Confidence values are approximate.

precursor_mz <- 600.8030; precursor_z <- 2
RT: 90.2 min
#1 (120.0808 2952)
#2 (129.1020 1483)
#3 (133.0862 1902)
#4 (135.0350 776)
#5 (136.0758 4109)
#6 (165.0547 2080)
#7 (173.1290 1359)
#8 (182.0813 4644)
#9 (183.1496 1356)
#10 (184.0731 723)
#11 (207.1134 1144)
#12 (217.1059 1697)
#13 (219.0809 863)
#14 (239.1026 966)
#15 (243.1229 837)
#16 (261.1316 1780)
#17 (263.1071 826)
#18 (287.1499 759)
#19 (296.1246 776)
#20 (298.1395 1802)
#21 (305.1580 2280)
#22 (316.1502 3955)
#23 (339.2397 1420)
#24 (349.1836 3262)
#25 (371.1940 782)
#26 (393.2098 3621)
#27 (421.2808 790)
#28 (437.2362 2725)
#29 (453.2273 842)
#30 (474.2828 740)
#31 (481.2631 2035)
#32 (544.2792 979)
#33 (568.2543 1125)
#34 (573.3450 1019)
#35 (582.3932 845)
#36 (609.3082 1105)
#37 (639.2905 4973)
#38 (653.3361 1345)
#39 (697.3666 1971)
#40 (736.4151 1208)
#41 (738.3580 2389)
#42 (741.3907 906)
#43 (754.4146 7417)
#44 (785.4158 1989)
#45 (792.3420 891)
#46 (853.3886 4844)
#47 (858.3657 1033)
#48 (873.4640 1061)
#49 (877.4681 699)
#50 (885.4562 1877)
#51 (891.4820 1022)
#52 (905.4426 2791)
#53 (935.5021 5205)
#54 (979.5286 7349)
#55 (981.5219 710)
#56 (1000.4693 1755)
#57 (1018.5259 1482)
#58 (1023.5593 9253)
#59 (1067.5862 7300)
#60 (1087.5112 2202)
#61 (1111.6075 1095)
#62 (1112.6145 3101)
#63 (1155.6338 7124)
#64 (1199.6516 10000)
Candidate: LSDMPLKSFY - 99%
Error: +1.5 ppm; Intensity explained: 27%; Cleavages seen: 7 of 9; Protein match: UDP-glucose:glycoprotein glucosyltransferase 1 (UGGT1, Q9NYU2); Location: 1028-1037; Stretches of unproven order: P5-L6, S8-F9
Annotation:
y6+	754.41
y1+	182.08
imm Y	136.08
b3+	316.15
b7++	393.21
imm F	120.08
y9+	1087.51
b7+	785.42
y7+	885.46
b3-H2O+	298.14
y8+	1000.47
internal PLK	339.24
a2+	173.13
y6-H2O+	736.42
y4+	544.28

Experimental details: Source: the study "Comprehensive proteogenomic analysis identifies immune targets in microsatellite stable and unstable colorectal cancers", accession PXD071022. Sample organism: Homo sapiens. Recorded for this sample: material: primary tumor tissue (rectum); clinical group: rectum adenocarcinoma; extract: HLA class I peptides (W6/32 immunoprecipitation). No protease step here; the peptides were measured undigested. Data were collected on Orbitrap Ascend.